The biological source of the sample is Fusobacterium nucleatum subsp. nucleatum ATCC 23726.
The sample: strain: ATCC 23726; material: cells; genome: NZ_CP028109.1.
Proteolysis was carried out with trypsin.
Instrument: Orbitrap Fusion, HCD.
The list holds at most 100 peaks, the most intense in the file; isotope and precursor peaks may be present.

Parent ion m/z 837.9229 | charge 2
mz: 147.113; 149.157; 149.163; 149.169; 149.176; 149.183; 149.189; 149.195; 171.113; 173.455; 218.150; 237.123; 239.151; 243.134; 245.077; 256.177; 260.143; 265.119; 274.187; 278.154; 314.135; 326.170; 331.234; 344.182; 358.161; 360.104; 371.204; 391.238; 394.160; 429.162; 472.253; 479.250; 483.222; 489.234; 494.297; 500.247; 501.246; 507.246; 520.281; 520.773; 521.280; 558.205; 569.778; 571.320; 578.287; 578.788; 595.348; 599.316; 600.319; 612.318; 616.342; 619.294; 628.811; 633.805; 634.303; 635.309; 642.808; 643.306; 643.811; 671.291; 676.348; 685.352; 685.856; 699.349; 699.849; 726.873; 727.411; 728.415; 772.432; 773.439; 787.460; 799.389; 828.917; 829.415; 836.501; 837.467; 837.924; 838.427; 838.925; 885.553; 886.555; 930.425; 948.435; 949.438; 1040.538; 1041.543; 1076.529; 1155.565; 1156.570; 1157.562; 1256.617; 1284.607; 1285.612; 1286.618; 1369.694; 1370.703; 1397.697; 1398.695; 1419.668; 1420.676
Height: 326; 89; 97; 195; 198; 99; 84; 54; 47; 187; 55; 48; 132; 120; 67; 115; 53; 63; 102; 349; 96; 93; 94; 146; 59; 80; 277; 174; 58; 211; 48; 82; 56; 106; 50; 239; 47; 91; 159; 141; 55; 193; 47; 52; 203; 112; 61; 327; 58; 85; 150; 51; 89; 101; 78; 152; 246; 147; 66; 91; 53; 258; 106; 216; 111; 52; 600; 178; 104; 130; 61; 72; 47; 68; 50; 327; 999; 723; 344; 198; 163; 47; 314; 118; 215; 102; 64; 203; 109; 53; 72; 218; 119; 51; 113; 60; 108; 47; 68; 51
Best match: VRDEVKPTDDELMK (0.99)
Matched intensity: 71% | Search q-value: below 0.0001 | Taxon: Fusobacterium nucleatum
Annotation: 147.11 (y1), 278.15 (y2), 391.24 (y3), 520.28 (y4), 635.31 (y5), 948.44 (y8), 1076.53 (y9), 1419.67 (y12), 256.18 (b2), 371.20 (b3), 500.25 (b4), 599.32 (b5), 727.41 (b6), 1040.54 (b9), 520.77 (b9^2), 1155.57 (b10), 578.29 (b10^2), 1284.61 (b11), 642.81 (b11^2), 1397.70 (b12), 699.35 (b12^2), 260.14 (y2-H2O), 930.43 (y8-H2O), 239.15 (b2-NH3), 483.22 (b4-NH3), 569.78 (b10-NH3^2), 633.81 (b11-H2O^2), 472.25 (a4), 571.32 (a5), 1256.62 (a11), 1369.69 (a12), 828.92 (precursor-H2O^2), 829.42 (precursor-NH3^2), 837.92 (precursor^2), 243.13 (int EL), 245.08 (int DE), 314.14 (int PTD), 358.16 (int DEL), 360.10 (int DDE), 429.16 (int PTDD), 558.21 (int PTDDE), 671.29 (int PTDDEL), 501.25 (b4 13C), 521.28 (y4 13C), 578.79 (b10^2 13C), 600.32 (b5 13C), 634.30 (b11-H2O^2 13C), 643.31 (b11^2 13C), 643.81 (b11^2 13C2), 699.85 (b12^2 13C), 728.42 (b6 13C), 838.43 (precursor^2 13C), 838.93 (precursor^2 13C2), 949.44 (y8 13C), 1041.54 (b9 13C), 1156.57 (b10 13C), 1285.61 (b11 13C), 1286.62 (b11 13C2), 1370.70 (a12 13C), 1398.70 (b12 13C), 1420.68 (y12 13C)